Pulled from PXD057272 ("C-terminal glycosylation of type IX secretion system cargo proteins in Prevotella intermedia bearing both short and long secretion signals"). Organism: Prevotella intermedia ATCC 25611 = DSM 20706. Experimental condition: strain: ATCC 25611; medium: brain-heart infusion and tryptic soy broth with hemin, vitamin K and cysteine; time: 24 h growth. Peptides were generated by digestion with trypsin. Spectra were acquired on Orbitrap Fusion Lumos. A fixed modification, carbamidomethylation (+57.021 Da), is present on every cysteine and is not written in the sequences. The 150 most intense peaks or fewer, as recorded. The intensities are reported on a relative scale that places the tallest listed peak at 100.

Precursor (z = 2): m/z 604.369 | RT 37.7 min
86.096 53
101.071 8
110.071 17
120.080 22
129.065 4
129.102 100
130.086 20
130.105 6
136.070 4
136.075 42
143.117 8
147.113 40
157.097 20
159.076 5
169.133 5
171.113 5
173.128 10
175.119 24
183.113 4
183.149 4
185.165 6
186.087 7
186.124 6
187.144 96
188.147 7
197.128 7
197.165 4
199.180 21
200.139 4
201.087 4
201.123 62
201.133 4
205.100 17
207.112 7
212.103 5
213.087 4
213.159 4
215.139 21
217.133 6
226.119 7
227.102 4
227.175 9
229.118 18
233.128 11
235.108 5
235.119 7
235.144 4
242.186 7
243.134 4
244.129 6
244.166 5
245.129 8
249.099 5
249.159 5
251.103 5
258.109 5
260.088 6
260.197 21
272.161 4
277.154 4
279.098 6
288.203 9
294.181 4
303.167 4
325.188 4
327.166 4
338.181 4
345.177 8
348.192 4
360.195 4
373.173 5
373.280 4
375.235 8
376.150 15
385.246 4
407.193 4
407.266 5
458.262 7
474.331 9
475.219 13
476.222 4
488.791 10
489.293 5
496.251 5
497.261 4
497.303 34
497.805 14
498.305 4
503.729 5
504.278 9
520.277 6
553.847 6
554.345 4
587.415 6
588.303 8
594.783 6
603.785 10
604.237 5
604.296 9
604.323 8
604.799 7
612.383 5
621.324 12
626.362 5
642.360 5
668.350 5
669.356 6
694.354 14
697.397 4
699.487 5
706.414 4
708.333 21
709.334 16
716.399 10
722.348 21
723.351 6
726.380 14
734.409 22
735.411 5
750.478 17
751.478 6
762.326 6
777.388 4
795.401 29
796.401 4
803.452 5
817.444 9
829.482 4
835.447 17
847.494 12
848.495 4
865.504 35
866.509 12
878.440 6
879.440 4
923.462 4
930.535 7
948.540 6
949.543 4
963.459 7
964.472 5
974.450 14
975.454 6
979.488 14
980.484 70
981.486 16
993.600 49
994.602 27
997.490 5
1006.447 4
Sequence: TIKDYITIIK
Confidence: 0.99
Modified residues: none; Formula: C57H98N12O16; Calculated mass: 1206.7224 Da; Neutral mass: 1206.723 Da; Residues whose order the peaks leave open: none
What each peak is: 129.102 [y_1-18] | 187.144 [a_2] | 86.096 [Imm-L/I] | 993.600 [y_8] | 136.075 [Imm-Y] | 147.113 [y_1] | 865.504 [y_7] | 497.303 [y_8^2] | 994.602 [y_8+i] | 734.409 [b_6] | 260.197 [y_2] | 215.139 [b_2] | 130.086 [y_1-17] | 750.478 [y_6] | 497.805 [y_8^2+i] | 847.494 [y_7-18] | 621.324 [b_5] | 866.509 [y_7+i] | 716.399 [b_6-18] | 488.791 [y_8-17^2] | 817.444 [b_7-18] | 474.331 [y_4] | 197.128 [b_2-18] | 930.535 [b_8-18] | 188.147 [a_2+i] | 458.262 [b_4] | 242.186 [y_2-18] | 751.478 [y_6+i] | 520.277 [int(IKDY)] | 948.540 [b_8] | 130.105 [y_1-18+i] | 553.847 [y_9^2] | 587.415 [y_5] | 489.293 [y_8-17^2+i] | 735.411 [b_6+i] | 373.280 [y_3] | 407.193 [int(KDY)] | 848.495 [y_7-18+i] | 949.543 [b_8+i] | 706.414 [a_6] | 554.345 [y_9^2+i] | 498.305 [y_8^2+2i]